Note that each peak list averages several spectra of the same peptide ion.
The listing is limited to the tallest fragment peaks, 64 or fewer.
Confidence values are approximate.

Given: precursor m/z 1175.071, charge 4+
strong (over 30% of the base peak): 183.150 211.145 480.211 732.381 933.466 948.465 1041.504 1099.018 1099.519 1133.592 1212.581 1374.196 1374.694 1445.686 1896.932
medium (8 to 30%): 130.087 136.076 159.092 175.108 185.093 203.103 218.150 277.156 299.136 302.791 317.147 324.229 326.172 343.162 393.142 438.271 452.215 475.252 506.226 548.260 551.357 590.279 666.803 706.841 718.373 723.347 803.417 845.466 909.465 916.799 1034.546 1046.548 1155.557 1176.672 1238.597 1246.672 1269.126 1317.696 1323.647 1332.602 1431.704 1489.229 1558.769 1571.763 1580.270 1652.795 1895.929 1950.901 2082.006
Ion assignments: 218.150: y2, 475.252: y4, 590.279: y5, 718.373: y6, 933.466: y8, 1046.548: y9, 1133.592: y10, 1246.672: y11, 1317.696: y12, 1895.929: y17, 948.465: y17 2+, 2082.006: y18, 1041.504: y18 2+, 1099.018: y19 2+, 1155.557: y20 2+, 1212.581: y21 2+, 1269.126: y22 2+, 1374.196: y24 2+, 1431.704: y25 2+, 203.103: b2, 317.147: b3, 480.211: b4, 1332.602: b12, 666.803: b12 2+, 1445.686: b13, 723.347: b13 2+, 1558.769: b14, 1950.901: b17, 130.087: y1-NH3, 185.093: b2-H2O, 299.136: b3-H2O, 175.108: a2, 452.215: a4, 183.150: internal PI-CO, 211.145: internal PI, 277.156: internal IY, 324.229: internal PIL, 326.172: internal DPI, 343.162: internal NID, 393.142: internal YND, 438.271: internal PILN, 506.226: internal IYND, 548.260: internal PGHQQ, 551.357: internal PILNI, 136.076: immonium Y, 159.092: immonium W, 1099.519: y19 2+ 13C, 1374.694: y24 2+ 13C, 1896.932: y17 13C
Sequence: TTNYYAPGHQQAIIYNDPILNIDWPFC(+57.02)SSALSLSQKDQEAK
ID confidence: 99%
Elemental formula: C210H314N54O67S
Monoisotopic mass: 4696.2544 Da
Intensity explained: 84%
Backbone bonds with an ion: 23 of 40

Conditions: The sample under study is from Escherichia coli. Fragmentation | HCD.